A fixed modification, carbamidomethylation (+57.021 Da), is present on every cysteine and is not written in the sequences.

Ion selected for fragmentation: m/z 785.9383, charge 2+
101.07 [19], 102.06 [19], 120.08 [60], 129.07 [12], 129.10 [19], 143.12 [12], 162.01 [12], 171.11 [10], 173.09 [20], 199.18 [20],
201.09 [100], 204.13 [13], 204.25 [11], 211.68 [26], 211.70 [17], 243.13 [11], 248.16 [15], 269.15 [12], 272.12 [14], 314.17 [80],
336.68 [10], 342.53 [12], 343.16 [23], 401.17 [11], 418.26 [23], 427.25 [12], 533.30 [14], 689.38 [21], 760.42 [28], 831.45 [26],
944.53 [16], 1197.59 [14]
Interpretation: AELIEAIAAGVDGLTK [0.99]
Modifications: none | Calculated mass: 1569.8614 Da | Mass error: +0.4 ppm | Share of listed intensity explained: 69% | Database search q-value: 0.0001 | Observed mass: 1569.862 Da
Fragment annotation: y2 248.16, y4 418.26, y5 533.30, y7 689.38, y8 760.42, y9 831.45, y10 944.53, b2 201.09, b3 314.17, b4 427.25, y1-H2O 129.10, a2 173.09, internal AG-CO 101.07, internal AG 129.07, internal GL-CO 143.12, internal GL 171.11, internal EL 243.13, internal GVD 272.12, internal AGVD 343.16, imm E 102.06

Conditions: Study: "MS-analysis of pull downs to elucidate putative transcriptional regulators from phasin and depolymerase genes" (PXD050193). The sample was obtained from Cupriavidus necator H16. Digestion of the proteins employed trypsin. Instrument for these spectra: Q Exactive HF. Fragment peaks have been charge-reduced to 1+ wherever their charge could be determined.